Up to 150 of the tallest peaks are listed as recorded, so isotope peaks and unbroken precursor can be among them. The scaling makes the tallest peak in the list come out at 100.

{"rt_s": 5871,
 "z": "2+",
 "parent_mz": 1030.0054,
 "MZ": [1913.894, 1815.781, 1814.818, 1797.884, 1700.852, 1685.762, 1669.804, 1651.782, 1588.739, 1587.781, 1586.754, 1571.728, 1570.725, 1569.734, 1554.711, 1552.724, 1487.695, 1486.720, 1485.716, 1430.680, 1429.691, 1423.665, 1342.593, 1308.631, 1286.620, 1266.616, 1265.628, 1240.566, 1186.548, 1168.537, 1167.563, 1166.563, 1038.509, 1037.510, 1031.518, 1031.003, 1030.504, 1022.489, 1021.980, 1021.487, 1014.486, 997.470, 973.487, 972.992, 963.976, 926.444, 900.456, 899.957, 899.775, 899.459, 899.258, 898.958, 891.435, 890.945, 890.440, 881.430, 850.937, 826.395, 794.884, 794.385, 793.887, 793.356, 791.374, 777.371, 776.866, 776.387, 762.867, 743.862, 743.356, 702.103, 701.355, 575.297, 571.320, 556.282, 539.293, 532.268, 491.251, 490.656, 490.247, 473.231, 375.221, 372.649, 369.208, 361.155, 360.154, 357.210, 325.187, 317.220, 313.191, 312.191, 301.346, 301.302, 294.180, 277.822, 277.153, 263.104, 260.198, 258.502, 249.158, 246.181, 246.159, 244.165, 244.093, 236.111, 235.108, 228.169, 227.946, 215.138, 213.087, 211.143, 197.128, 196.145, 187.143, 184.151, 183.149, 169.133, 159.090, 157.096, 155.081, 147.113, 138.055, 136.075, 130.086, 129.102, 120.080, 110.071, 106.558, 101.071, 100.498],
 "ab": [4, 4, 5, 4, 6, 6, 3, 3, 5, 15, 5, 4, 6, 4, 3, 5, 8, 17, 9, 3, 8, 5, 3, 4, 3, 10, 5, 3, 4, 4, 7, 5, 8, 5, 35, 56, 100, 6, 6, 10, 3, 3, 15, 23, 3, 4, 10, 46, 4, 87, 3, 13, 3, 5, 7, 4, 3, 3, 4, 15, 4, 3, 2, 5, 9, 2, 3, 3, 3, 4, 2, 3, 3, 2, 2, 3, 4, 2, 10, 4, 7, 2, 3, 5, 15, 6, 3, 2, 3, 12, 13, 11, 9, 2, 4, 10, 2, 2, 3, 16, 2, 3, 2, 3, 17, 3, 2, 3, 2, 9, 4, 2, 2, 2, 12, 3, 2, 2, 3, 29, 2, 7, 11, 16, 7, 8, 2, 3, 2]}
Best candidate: DFPLTGYVELRYDDEVK (99%)
Precursor error: +0.8 ppm | Explained intensity: 32% | Bond coverage: 11 of 16 | Protein: NADH dehydrogenase [ubiquinone] iron-sulfur protein 3, mitochondrial (Ndufs3, Q9DCT2) | Location: 200-216 | Measured neutral mass: 2057.996 Da
Peak labels:
m/z 120.080: F immonium
m/z 129.102: y1-H2O
m/z 130.086: y1-NH3
m/z 136.075: Y immonium
m/z 147.113: y1
m/z 228.169: y2-H2O
m/z 235.108: a2
m/z 236.111: a2+i
m/z 246.181: y2
m/z 263.104: b2
m/z 294.180: internal-PLT-H2O
m/z 312.191: internal-PLT
m/z 357.210: y3-H2O
m/z 360.154: b3
m/z 361.155: b3+i
m/z 369.208: internal-PLTG
m/z 375.221: y3
m/z 473.231: b4
m/z 490.247: y4
m/z 491.251: y4+i
m/z 556.282: b5-H2O
m/z 743.356: y12²⁺
m/z 743.862: y12²⁺+i
m/z 776.387: b13-H2O²⁺
m/z 776.866: b13-NH3²⁺
m/z 777.371: b13-NH3²⁺+i
m/z 793.887: y13²⁺
m/z 794.385: b7
m/z 890.440: y15-NH3²⁺
m/z 890.945: y15-NH3²⁺+i
m/z 898.958: y15²⁺
m/z 963.976: y16-NH3²⁺
m/z 1021.487: parent-NH3²⁺
m/z 1037.510: y8
m/z 1166.563: y9
m/z 1167.563: y9+i
m/z 1265.628: y10
m/z 1485.716: y12
m/z 1552.724: b13-NH3
m/z 1569.734: b13
m/z 1570.725: b13+i
m/z 1571.728: b13+2i
m/z 1586.754: y13

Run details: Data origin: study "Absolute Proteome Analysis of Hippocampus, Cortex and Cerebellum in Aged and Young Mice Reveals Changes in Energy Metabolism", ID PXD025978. Species sampled: Mus musculus. Experimental condition: strain: C57BL/10J; extract: SDS lysate, MED FASP LysC and trypsin digest. Peptides were generated by digestion with trypsin. Fragmentation was carried out by HCD, with Q Exactive HF as the instrument.